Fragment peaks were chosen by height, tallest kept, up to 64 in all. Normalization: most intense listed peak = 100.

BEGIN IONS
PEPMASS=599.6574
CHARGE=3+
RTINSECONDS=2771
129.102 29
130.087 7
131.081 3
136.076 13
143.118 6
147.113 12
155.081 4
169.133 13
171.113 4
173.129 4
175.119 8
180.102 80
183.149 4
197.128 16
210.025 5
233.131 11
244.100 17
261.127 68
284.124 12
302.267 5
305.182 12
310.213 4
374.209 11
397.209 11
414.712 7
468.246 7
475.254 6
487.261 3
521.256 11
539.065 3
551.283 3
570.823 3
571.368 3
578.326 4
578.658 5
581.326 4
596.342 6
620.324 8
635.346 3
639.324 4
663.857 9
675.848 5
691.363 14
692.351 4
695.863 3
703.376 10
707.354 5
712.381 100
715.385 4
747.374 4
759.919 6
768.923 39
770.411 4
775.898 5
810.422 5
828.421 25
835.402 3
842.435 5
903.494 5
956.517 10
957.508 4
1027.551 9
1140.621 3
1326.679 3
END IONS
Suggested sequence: LM(+15.99)LPGELAKHAVSEGTK (confidence 0.99)
Formula: C78H133N21O25S
Share of listed intensity explained: 69%
Source protein: Histone H2B (Esi_0037_0094, D7FWI8)
Location: 92-108
Neutral mass: 1795.950 Da
Peak assignments: y1 +K at 147.113, y3 +GT at 305.182, y5 +SE at 521.256, y6 +V at 620.324, y7 +A at 691.363, y8 +H at 828.421, y8^2 at 414.712, y9 +K at 956.517, y10 +A at 1027.551, y11^2 +L at 570.823, y12^2 +E at 635.346, y13^2 +G at 663.857, y14^2 +P at 712.381, y14^3 at 475.254, y15^2 +L at 768.923, y16^2 +M(+15.99) at 842.435, b2 +LM(+15.99) at 261.127, b3 +L at 374.209, b7 at 770.411, y1-H2O at 129.102, y1-NH3 at 130.087, y14-H2O^2 at 703.376, y15-H2O^2 at 759.919, b2-CH4SO at 197.128, b3-CH4SO at 310.213, b6-H2O at 639.324, a2 at 233.131, precursor-CH4SO^3 at 578.326, internal AV-CO at 143.118, internal PG at 155.081, internal AV at 171.113, internal PGE at 284.124, internal LPGE at 397.209, internal PGELA at 468.246, internal PGELAK at 596.342, precursor-CH4SO^3 isotope at 578.658

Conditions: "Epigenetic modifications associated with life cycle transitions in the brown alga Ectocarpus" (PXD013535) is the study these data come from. The sample was prepared from Ectocarpus siliculosus. The protease here was trypsin. Which instrument and fragmentation? Q Exactive HF-X and HCD.